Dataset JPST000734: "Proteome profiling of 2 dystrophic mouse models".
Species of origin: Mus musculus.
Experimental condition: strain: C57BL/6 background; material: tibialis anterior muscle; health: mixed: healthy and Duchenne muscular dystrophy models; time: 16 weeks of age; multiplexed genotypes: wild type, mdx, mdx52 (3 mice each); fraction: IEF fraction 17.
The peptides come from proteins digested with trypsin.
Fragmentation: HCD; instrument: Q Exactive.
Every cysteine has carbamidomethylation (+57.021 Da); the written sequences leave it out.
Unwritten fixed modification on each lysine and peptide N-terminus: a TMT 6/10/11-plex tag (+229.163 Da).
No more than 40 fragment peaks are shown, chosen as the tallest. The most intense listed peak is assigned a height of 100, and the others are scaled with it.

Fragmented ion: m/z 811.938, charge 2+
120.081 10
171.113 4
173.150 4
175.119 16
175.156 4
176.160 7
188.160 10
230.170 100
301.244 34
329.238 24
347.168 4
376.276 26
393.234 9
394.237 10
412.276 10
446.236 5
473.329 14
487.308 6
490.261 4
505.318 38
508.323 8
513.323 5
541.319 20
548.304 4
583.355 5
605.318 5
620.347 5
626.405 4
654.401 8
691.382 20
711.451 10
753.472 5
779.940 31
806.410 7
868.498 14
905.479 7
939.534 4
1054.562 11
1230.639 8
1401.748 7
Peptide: VM[Oxidation]EIVDADEK
How sure: firm
Next best: none found
Elemental formula: C64[13C]8H121N13[15N]2O24S
Monoisotopic mass: 1621.8639 Da
Cleavages seen: 8 of 9
Observed mass: 1621.861 Da
Stretches of unproven order: M2-E3
Peak assignments:
120.081 10 unassigned
171.113 4 unassigned
173.150 4 unassigned
175.119 16 unassigned
175.156 4 unassigned
176.160 7 unassigned
188.160 10 unassigned
230.170 100 intact tag
301.244 34 a1
329.238 24 b1
347.168 4 unassigned
376.276 26 y1
393.234 9 unassigned
394.237 10 unassigned
412.276 10 b2-64
446.236 5 unassigned
473.329 14 unassigned
487.308 6 y2-18
490.261 4 unassigned
505.318 38 y2
508.323 8 unassigned
513.323 5 unassigned
541.319 20 b3-64
548.304 4 unassigned
583.355 5 unassigned
605.318 5 b3
620.347 5 y3
626.405 4 unassigned
654.401 8 b4-64
691.382 20 y4
711.451 10 unassigned
753.472 5 b5-64
779.940 31 p-64(2+)
806.410 7 y5
868.498 14 b6-64
905.479 7 y6
939.534 4 b7-64
1054.562 11 b8-64
1230.639 8 y9-64
1401.748 7 unassigned